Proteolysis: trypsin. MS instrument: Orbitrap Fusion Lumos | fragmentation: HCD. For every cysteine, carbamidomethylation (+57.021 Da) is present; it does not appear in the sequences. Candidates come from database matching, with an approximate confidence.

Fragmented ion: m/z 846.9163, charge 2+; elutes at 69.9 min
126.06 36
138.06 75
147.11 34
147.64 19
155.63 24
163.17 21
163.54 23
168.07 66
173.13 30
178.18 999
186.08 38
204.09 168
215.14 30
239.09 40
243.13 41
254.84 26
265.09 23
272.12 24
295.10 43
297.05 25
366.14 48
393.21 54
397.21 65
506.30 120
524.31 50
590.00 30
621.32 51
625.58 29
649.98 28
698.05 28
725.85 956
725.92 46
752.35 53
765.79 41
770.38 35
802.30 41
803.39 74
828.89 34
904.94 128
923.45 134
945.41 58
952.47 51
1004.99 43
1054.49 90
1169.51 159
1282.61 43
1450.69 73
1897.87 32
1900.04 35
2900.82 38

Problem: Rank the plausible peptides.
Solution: ELPALDMGGTSDPYVK, very high, 99%

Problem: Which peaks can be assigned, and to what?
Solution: y1 147.11, y4 506.30, y5 621.32, y9 923.45, y10 1054.49, y11 1169.51, y12 1282.61, y14 1450.69, y14++ 725.85, b2 243.13, b5 524.31, b7 770.38, b4-H2O 393.21, a2 215.14, PALD internal 397.21

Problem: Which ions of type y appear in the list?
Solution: y1, y4, y5, y9, y10, y11, y12 and y14.

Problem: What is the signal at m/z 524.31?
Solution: The identity of the m/z 524.31 peak is b5: the first 5 residues (ELPAL), charge 1+.

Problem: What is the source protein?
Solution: Synaptotagmin-1 (SYT1, P47191, Gallus gallus), residues 170 to 185 (not unique: other genes encoding it, 9).